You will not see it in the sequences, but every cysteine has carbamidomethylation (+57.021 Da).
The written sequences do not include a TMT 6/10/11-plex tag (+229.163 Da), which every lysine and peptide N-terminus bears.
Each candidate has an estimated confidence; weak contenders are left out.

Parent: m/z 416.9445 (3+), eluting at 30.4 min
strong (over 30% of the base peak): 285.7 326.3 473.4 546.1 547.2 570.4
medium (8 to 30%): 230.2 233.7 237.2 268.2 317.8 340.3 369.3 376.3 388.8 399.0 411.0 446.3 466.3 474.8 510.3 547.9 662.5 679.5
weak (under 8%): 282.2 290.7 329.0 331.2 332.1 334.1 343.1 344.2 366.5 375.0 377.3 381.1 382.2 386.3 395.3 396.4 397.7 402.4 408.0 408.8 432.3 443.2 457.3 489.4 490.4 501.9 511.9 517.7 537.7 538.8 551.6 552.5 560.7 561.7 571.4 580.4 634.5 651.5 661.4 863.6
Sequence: RPPVPPK
ID confidence: 99%
Other possibilities: none
Mods: only the fixed ones
Mass error: -0.2 ppm
Explained intensity: 35%
Bond coverage: 5 of 6
Source protein: Amyloid beta A4 precursor protein-binding family B member 1-interacting protein (APBB1IP, Q7Z5R6)
Neutral mass: 1247.812 Da
Peak assignments:
- 237.2: y2 2+
- 285.7: y3 2+
- 340.3: b4 2+
- 376.3: y1
- 377.3: y1 iso1
- 386.3: b1
- 388.8: b5 2+
- 411.0: precursor-H2O 3+
- 432.3: y6 2+
- 466.3: b2-NH3
- 473.4: y2
- 570.4: y3
- 571.4: y3 iso1
- 580.4: b3
- 679.5: b4
- 863.6: y6

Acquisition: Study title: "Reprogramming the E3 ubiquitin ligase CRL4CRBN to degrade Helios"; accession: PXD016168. Species: Homo sapiens. Conditions of this sample: run type: fraction series; strain: Jurkat; material: cells; health: T-cell acute lymphoblastic leukemia cell line; time: 4 hours; tmt channels: vehicle (DMSO) x3, ALV1 1 µM, ALV2 1 µM; fraction: 18. Protein digestion was performed with trypsin. The mass spectrometer used was Orbitrap Fusion Lumos, with CID as the fragmentation method. MS2 resolution: low (0.5 m/z tolerance).